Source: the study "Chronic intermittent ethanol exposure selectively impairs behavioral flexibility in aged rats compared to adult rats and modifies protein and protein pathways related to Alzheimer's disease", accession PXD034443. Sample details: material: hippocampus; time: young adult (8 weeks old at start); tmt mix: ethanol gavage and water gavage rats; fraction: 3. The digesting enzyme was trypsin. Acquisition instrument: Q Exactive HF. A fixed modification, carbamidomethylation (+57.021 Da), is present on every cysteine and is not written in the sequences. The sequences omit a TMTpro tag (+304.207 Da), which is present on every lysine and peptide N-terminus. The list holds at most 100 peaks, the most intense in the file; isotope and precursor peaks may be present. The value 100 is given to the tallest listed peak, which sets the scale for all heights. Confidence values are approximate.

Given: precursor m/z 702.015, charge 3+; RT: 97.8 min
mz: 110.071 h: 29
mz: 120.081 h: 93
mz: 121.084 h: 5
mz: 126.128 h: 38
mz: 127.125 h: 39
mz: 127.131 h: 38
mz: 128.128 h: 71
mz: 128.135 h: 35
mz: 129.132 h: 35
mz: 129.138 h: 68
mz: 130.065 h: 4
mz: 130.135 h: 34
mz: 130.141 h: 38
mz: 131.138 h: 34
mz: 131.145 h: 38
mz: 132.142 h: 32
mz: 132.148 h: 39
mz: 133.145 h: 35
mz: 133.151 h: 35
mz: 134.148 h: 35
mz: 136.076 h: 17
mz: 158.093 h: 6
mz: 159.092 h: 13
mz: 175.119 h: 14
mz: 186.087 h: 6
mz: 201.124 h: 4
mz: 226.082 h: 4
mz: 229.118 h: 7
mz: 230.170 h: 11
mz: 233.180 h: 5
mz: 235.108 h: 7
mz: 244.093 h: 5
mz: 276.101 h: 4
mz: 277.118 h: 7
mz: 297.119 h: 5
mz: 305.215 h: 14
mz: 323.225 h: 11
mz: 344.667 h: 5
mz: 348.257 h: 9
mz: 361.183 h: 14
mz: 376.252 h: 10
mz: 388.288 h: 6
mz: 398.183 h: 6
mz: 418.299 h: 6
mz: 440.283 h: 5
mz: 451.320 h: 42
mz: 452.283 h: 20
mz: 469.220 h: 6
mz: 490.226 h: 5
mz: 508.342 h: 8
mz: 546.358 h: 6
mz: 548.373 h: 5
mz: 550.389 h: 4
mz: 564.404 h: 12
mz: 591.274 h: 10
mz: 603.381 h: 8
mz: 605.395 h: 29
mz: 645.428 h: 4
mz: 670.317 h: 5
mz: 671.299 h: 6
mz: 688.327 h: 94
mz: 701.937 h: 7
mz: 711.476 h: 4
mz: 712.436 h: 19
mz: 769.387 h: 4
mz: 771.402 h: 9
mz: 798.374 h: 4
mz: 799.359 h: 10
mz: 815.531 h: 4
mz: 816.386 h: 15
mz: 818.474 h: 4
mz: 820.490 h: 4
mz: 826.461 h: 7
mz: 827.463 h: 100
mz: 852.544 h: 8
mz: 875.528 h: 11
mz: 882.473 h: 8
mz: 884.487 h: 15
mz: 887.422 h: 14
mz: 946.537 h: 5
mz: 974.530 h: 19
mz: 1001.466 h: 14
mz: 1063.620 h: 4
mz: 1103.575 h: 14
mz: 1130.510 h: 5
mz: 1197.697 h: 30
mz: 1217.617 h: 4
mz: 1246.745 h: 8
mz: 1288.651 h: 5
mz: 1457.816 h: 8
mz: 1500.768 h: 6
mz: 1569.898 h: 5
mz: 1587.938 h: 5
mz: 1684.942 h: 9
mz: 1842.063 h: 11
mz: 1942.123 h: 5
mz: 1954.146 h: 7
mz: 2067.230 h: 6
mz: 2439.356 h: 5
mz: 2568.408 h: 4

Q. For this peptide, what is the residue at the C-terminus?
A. That is arginine (R).

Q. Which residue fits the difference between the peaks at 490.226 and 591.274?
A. The interval measures 101.048 and matches threonine (T), residue mass 101.048.

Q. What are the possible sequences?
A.
- FFLDFENAQPTEGER, 99%

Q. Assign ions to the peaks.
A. 120.08: imm. F; 121.08: imm. F iso1; 126.13: reporter ion; 127.13: reporter ion; 127.13: reporter ion; 128.13: reporter ion; 128.14: reporter ion; 129.13: reporter ion; 129.14: reporter ion; 130.14: reporter ion; 130.14: reporter ion; 131.14: reporter ion; 131.15: reporter ion; 132.14: reporter ion; 132.15: reporter ion; 133.15: reporter ion; 133.15: reporter ion; 134.15: reporter ion; 158.09: y1-NH3; 175.12: y1; 186.09: internal NA; 201.12: internal LD-CO; 226.08: internal EN-H2O; 229.12: internal LD; 244.09: internal EN; 277.12: internal FE; 305.22: intact tag; 344.67: y6^2; 361.18: y3; 452.28: b1; 490.23: y4; 591.27: y5; 670.32: y6-H2O; 671.30: y6-NH3; 688.33: y6; 712.44: b3; 798.37: y7-H2O; 799.36: y7-NH3; 816.39: y7; 827.46: b4; 887.42: y8; 946.54: a5; 974.53: b5; 1001.47: y9; 1103.58: b6; 1130.51: y10; 1217.62: b7; 1288.65: b8

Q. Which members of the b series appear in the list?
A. b1, b3, b4, b5, b6, b7 and b8.

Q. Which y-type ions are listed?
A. y1, y3, y4, y5, y6, y7, y8, y9 and y10.

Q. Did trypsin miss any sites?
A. No site was missed.

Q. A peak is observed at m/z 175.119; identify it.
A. The peak at m/z 175.119 is assigned to y1, which represents the last residue (R), charge 1+.